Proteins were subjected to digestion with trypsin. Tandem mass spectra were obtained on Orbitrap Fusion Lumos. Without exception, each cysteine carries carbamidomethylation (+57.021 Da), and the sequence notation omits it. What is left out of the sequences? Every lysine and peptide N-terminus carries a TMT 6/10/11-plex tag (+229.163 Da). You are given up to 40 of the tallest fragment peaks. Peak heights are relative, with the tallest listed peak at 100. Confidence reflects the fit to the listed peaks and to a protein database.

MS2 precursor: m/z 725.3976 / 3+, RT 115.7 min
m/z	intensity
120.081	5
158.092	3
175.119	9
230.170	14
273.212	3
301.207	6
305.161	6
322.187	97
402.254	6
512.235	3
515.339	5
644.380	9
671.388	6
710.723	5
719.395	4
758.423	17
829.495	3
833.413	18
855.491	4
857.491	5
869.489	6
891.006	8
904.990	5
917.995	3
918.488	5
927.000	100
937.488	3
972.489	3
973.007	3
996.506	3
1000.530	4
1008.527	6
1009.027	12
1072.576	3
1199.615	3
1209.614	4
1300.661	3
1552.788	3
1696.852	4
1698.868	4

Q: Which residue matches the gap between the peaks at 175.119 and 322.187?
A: The two peaks differ by 147.068; this matches phenylalanine (F), residue mass 147.068.

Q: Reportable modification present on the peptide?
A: Modifications to report: none.

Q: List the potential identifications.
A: ATLENVTNLRPLGEDFR
Conf.: near certain, 99%
Also possible: none

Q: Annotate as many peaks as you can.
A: 175.119 [y(1)], 322.187 [y(2)], 833.413 [y(7)], 937.488 [y(16) 2+], 301.207 [b(1)], 402.254 [b(2)], 515.339 [b(3)], 644.380 [b(4)], 758.423 [b(5)], 857.491 [b(6)], 1072.576 [b(8)], 671.388 [b(10) 2+], 869.489 [b(14) 2+], 927.000 [b(15) 2+], 1000.530 [b(16) 2+], 158.092 [y(1)-NH3], 305.161 [y(2)-NH3], 972.489 [y(8)-NH3], 1199.615 [y(10)-NH3], 1300.661 [y(11)-NH3], 917.995 [b(15)-H2O 2+], 918.488 [b(15)-NH3 2+], 273.212 [a(1)], 829.495 [a(6)], 719.395 [precursor-H2O 3+], 512.235 [int. PLGED], 120.081 [F immonium], 230.170 [whole tag]

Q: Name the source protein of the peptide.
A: CXXC motif containing zinc binding protein (CZIB, A0ABI7ZFX6), residues 10 to 26.

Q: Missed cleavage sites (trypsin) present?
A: No missed sites.

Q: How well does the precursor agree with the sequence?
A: A theoretical m/z of 725.3971 puts the error at +0.7 ppm.